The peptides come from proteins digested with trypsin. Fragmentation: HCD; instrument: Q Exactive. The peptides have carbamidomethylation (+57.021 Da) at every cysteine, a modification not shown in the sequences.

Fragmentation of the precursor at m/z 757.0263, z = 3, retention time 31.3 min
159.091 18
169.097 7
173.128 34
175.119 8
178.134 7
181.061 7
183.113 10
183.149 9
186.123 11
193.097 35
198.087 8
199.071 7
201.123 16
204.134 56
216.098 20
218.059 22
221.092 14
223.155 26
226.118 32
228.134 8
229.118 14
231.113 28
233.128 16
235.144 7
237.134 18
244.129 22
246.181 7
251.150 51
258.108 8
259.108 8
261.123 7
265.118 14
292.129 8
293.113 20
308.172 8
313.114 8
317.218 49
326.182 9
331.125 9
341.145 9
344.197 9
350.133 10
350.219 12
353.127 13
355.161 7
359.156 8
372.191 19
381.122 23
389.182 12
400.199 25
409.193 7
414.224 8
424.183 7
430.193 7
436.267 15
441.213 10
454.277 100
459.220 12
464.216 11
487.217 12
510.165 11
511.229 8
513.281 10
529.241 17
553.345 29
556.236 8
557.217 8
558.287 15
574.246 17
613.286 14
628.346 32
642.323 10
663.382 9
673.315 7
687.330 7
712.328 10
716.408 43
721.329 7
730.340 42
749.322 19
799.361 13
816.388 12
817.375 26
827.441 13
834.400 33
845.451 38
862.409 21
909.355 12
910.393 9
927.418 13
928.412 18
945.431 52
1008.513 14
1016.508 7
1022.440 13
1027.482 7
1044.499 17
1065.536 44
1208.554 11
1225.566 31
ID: [-17.0265]-QFLDKDSQVCGYEYVHLGK (confidence 0.99)
Monoisotopic mass: 2268.0521 Da
Precursor mass error: +2.2 ppm
Bond coverage: 15 of 18
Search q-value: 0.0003
Residues the ladder does not order: Q1-F2, K5-D6, G18-K19
What each peak is:
y4 454.277
y2 204.134
b8 945.431
int. HL 251.150
y3 317.218
y9 1065.536
y6 716.408
b6 730.340
y7 845.451
int. GY-CO 193.097
y10 1225.566
y5 553.345
a2 231.113
b7 817.375
int. HL-CO 223.155
int. YVH 400.199
int. CGY 381.122
int. DK 244.129
int. CG 218.059
int. SQ 216.098
int. YE 293.113
b3 372.191
int. VH 237.134
b8-NH3 928.412
int. EYVH 529.241
b9 1044.499
int. LD-CO 201.123
y4-H2O 436.267
y10^2 613.286
int. LD 229.118
y8 1008.513
int. GY 221.092
int. YE-CO 265.118
b8-H2O 927.418
y7-H2O 827.441
b7-H2O 799.361
a4 459.220
int. VHL 350.219
b4 487.217
b8-H2O^2 464.216
int. CGYE 510.165
y2-H2O 186.123
b6-H2O 712.328
int. YVHL 513.281
int. GYE 350.133
int. DSQ 331.125
a3 344.197
int. SQ-H2O 198.087
int. QV 228.134
int. HLG 308.172
b2 259.108
y7-H2O^2 414.224
int. DSQ-H2O 313.114
int. DKD 359.156
a9 1016.508
b7^2 409.193
b9-NH3 1027.482
b3-NH3 355.161
int. DSQV 430.193